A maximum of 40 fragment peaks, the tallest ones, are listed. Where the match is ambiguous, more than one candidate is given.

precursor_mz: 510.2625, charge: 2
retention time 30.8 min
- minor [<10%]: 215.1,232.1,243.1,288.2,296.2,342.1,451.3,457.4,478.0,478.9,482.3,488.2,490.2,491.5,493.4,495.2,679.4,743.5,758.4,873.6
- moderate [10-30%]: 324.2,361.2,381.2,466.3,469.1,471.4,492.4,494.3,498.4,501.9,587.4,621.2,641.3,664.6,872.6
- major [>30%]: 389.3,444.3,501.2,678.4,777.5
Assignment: EIVGLM[+15.9949]EGR, probability 99%
Molecular formula: C42H74N12O15S
Intensity explained: 60%
Bonds covered: 5 of 8
Precursor neutral mass: 1018.510 Da
Order not shown by the fragments: E1-I2, L5-M6, G8-R9
Labelled peaks:
| m/z | ion |
|---|---|
| 232.1 | y2 |
| 243.1 | b2 |
| 324.2 | b3-H2O |
| 342.1 | b3 |
| 361.2 | y3 |
| 381.2 | b4-H2O |
| 389.3 | y7 2+ |
| 490.2 | y4-H2O |
| 494.3 | b5-H2O |
| 495.2 | b5-H2O isotope |
| 501.2 | precursor-H2O 2+ |
| 621.2 | y5 |
| 641.3 | b6-H2O |
| 678.4 | y6 |
| 679.4 | y6 isotope |
| 777.5 | y7 |

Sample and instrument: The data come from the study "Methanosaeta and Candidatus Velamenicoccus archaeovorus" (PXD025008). Enzyme used for proteolysis: trypsin. Peptides were fragmented with CID and the spectra were recorded on LTQ Orbitrap Velos. Fragment m/z values are accurate only to about 0.5.